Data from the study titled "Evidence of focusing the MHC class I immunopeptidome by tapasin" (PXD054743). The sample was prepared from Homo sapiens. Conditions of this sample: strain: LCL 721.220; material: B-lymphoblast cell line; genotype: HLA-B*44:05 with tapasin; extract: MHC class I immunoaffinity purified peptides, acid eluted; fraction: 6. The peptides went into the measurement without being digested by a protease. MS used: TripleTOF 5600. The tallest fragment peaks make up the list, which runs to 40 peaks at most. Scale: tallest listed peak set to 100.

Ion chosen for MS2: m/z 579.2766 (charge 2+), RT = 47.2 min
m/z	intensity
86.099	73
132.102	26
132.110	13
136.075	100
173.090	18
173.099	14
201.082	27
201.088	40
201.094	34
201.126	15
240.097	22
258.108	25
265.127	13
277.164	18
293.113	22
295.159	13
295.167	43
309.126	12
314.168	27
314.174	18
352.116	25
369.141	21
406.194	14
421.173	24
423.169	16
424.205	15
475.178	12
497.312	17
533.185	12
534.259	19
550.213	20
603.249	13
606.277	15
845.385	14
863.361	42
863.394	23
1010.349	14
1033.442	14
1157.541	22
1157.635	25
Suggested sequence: AEIYEQEYI
Conf.: confident, 99%
Not ruled out: n/a
Modified residues: none
Mass error: +8.5 ppm
Cleavages seen: 6 of 8
From protein: U3 small nucleolar ribonucleoprotein protein MPP10 (MPHOSPH10, O00566)
Precursor neutral mass: 1156.539 Da
Marked peaks: 136.075 [Imm-Y] | 86.099 [Imm-L/I] | 295.167 [y2] | 201.088 [b2] | 132.102 [y1] | 258.108 [int(EQ)] | 421.173 [int(YEQ)] | 863.394 [b7] | 293.113 [int(YE)] | 1157.541 [prec] | 240.097 [int(EQ-H2O)] | 550.213 [int(YEQE)] | 534.259 [y4-H2O] | 173.090 [a2] | 314.174 [b3] | 606.277 [b5] | 424.205 [y3] | 406.194 [y3-H2O] | 845.385 [b7-H2O]